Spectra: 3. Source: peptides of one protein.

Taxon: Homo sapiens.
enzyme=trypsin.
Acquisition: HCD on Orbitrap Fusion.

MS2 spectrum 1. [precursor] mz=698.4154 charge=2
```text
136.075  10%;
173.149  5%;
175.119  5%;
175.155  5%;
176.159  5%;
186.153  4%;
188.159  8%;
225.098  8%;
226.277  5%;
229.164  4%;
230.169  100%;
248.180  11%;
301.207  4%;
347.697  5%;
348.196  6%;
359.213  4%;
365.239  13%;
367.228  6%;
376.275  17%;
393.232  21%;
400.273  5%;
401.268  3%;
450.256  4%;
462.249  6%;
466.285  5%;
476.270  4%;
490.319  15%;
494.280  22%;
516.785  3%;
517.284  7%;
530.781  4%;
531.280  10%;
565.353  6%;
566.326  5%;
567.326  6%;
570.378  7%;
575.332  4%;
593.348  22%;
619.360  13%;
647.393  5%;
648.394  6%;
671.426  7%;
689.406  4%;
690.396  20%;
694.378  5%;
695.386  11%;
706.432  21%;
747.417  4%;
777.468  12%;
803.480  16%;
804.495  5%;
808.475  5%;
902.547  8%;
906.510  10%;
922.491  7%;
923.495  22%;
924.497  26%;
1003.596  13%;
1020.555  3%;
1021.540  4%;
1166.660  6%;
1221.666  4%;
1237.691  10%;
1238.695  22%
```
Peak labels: 376.275 y1 +K(tmt) | 490.319 y2 +N | 619.360 y3 +E | 690.396 y4 +A | 803.480 y5 +L | 902.547 y6 +V | 1003.596 y7 +T | 393.232 b1 +(tmt)-Y | 494.280 b2 +T | 593.348 b3 +V | 706.432 b4 +L | 777.468 b5 +A | 906.510 b6 +E | 1020.555 b7 +N | 476.270 b2-H2O | 575.332 b3-H2O | 365.239 a1 | 466.285 a2 | 565.353 a3 | 689.406 precursor-H2O++ | 136.075 immonium Y | 230.169 tag ion
Proposed peptide: (tmt)-YTVLAENK(tmt)
Confidence in the match: near certain, 99%

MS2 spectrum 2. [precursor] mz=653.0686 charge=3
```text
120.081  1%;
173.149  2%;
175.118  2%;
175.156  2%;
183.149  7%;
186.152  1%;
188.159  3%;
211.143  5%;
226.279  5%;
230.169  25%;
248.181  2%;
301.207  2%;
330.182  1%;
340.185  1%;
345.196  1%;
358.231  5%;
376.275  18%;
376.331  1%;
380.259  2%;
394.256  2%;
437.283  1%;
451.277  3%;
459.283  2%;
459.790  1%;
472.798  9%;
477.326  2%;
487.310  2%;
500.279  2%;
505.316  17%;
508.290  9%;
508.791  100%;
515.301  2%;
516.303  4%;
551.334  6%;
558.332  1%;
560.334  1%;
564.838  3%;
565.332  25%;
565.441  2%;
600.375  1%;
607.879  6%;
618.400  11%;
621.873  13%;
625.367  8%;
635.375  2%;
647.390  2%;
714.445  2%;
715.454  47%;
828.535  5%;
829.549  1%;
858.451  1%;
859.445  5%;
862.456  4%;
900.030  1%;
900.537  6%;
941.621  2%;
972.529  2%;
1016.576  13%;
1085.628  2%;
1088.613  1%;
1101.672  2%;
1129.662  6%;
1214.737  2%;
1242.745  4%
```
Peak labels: 376.275 y1 +K(tmt) | 505.316 y2 +E | 618.400 y3 +L | 715.454 y4 +P | 358.231 y4++ | 828.535 y5 +L | 941.621 y6 +L | 301.207 b1 +(tmt)-A | 394.256 b3++ +K(tmt)E | 451.277 b4++ +N | 1016.576 b5 +D | 508.791 b5++ | 1129.662 b6 +L | 565.332 b6++ | 1242.745 b7 +L | 621.873 b7++ | 487.310 y2-H2O | 500.279 b5-NH3++ | 647.390 precursor-NH3+++ | 183.149 internal LP-CO | 211.143 internal LP | 340.185 internal PLE | 230.169 tag ion
Proposed peptide: (tmt)-AK(tmt)ENDLLPLEK(tmt)
Confidence in the match: near certain, 99%

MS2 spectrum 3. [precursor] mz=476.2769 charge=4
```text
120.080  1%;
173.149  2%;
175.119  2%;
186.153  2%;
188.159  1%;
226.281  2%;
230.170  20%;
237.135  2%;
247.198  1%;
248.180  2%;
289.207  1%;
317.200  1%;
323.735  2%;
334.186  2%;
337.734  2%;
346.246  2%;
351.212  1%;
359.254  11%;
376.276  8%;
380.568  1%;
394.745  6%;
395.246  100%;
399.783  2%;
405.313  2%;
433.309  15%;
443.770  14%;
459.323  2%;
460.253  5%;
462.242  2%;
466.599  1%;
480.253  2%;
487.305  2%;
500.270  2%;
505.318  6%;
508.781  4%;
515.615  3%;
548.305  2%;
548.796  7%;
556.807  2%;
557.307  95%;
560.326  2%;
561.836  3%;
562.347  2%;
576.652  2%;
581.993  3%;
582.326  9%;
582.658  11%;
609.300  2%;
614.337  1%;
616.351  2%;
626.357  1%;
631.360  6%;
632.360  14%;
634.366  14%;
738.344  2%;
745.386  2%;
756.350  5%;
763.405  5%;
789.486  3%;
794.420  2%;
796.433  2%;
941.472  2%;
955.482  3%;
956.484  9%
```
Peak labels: 376.276 y1 +K(tmt) | 505.318 y2 +E | 634.366 y3 +E | 763.405 y4 +E | 460.253 y5++ +R | 508.781 y6++ +P | 557.307 y7++ +P | 317.200 b1 +(tmt)-S | 337.734 b2++ +K(tmt) | 789.486 b3 +D | 395.246 b3++ | 443.770 b4++ +P | 380.568 b6+++ +PR | 466.599 b8+++ +EE | 359.254 y1-NH3 | 487.305 y2-H2O | 616.351 y3-H2O | 745.386 y4-H2O | 500.270 y6-NH3++ | 548.305 y7-H2O++ | 548.796 y7-NH3++ | 561.836 b6-NH3++ | 626.357 b7-NH3++ | 289.207 a1 | 351.212 internal PPR | 480.253 internal PPRE | 609.300 internal PPREE | 738.344 internal PPREEE | 230.170 tag ion
Proposed peptide: (tmt)-SK(tmt)DPPREEEK(tmt)
Confidence in the match: near certain, 99%

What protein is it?
Splicing factor, suppressor of white-apricot homolog (SFSWAP, Q12872).

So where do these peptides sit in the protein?
YTVLAENK (265-272), AKENDLLPLEK (585-595), SKDPPREEEK (745-754).

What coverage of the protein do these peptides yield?
Residue count: 29 covered of 951 total (3%).